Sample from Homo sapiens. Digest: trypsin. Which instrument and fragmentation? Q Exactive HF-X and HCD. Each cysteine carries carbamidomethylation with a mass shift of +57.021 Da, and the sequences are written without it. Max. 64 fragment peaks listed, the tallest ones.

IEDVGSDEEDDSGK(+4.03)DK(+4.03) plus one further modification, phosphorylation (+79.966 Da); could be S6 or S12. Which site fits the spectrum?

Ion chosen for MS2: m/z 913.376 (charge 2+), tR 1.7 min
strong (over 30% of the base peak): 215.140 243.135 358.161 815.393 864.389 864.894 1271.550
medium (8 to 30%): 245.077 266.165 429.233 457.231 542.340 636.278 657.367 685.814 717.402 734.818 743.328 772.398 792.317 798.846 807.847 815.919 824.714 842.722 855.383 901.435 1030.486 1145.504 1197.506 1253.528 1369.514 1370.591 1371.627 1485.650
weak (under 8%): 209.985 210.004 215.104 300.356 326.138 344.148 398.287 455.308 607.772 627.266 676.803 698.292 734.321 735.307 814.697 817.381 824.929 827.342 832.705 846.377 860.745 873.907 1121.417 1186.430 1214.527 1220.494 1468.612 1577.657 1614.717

Ion evidence (y5 at 542.340, y8 at 901.435 and y9 at 1030.486) fits S6, not S12. It is on S6, making the peptide IEDVGS(+79.97)DEEDDSGK(+4.03)DK(+4.03).

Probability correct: 99%
Identified fragments: {"266.165": "y2 +DK(+4.03)", "398.287": "y3 +K(+4.03)", "455.308": "y4 +G", "542.340": "y5 +S", "657.367": "y6 +D", "772.398": "y7 +D", "901.435": "y8 +E", "1030.486": "y9 +E", "1145.504": "y10 +D", "1369.514": "y12 +GS(+79.97)", "1468.612": "y13 +V", "792.317": "y14(2+) +D", "243.135": "b2 +IE", "358.161": "b3 +D", "457.231": "b4 +V", "1214.527": "y11-98", "607.772": "y11-98(2+)", "1271.550": "y12-98", "636.278": "y12-98(2+)", "685.814": "y13-98(2+)", "1485.650": "y14-98", "743.328": "y14-98(2+)", "807.847": "y15-98(2+)", "827.342": "b8-98", "1186.430": "b11-98", "1577.657": "b15-98", "215.140": "a2", "429.233": "a4", "864.389": "prec-98(2+)", "215.104": "internal DV", "245.077": "internal ED", "326.138": "internal EDV-18", "344.148": "internal EDV", "864.894": "prec-98(2+) isotope"}